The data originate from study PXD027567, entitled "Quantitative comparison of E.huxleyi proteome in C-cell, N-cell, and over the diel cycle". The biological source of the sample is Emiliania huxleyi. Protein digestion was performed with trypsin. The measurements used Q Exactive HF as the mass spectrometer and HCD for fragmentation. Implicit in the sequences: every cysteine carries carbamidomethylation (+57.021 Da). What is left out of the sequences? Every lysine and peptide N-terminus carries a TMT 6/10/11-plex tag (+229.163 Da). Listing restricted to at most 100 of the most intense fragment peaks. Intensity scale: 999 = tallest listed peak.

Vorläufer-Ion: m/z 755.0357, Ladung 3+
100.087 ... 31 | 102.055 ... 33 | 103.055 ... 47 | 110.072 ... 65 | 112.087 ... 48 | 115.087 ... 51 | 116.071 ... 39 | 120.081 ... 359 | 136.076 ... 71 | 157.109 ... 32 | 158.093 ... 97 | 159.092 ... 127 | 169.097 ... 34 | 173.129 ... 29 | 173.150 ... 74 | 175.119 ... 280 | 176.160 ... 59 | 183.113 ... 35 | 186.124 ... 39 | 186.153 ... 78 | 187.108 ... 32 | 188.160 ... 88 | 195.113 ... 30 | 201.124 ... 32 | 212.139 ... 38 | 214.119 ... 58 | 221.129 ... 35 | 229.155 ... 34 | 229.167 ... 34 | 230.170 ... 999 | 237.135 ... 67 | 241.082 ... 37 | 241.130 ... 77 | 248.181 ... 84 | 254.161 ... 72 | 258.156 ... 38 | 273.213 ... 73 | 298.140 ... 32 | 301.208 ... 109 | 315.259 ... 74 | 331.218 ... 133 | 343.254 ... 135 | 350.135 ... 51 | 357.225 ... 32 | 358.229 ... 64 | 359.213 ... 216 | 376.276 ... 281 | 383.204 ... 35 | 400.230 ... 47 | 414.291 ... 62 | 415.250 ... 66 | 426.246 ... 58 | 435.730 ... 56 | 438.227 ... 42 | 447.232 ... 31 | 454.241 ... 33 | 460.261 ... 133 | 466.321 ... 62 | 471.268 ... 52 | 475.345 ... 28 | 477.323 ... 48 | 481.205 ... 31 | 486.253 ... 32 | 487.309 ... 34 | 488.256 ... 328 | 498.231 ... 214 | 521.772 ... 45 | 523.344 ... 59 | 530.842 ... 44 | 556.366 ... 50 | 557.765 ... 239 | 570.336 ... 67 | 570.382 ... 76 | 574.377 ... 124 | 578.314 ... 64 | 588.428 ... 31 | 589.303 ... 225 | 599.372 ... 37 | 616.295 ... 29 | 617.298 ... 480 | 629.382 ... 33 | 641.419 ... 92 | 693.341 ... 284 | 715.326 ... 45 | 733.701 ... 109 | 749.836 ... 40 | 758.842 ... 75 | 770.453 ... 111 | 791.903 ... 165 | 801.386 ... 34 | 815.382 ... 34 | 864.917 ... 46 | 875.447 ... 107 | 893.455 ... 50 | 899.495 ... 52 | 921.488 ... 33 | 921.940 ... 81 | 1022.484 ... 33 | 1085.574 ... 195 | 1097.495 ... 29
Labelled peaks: 175.119 y1 +R | 359.213 b1 +E | 488.256 b2 +E | 617.298 b3 +E | 435.730 b5^2+ +PR | 557.765 b7^2+ +ED | 715.326 b9^2+ +WE | 758.842 b10^2+ +S | 815.382 b11^2+ +I | 864.917 b12^2+ +V | 921.940 b13^2+ +N | 157.109 y1-H2O | 158.093 y1-NH3 | 258.156 y2-CH4SO | 357.225 y3-CH4SO | 471.268 y4-CH4SO | 570.336 y5-CH4SO | 770.453 y7-CH4SO | 899.495 y8-CH4SO | 1085.574 y9-CH4SO | 1097.495 b7-NH3 | 749.836 b10-H2O^2+ | 331.218 a1 | 460.261 a2 | 589.303 a3 | 733.701 p-CH4SO^3+ | 383.204 internal EPR | 498.231 internal PRED | 102.055 imm E | 112.087 imm R-NH3 | 159.092 imm W | 230.170 whole tag
Plausible peptides:
- EEEPREDWESIVNVM[Oxidation]R	very high, 99%
Modifications: oxidation on M15 | Formula: C93[13C]4H152N25[15N]O34S | Monoisotopic mass: 2262.0790 Da | Mass error: +2.8 ppm | Precursor neutral mass: 2262.085 Da | Order not fixed by the main ion series: P4-R5, E6-D7, W8-E9, V14-M15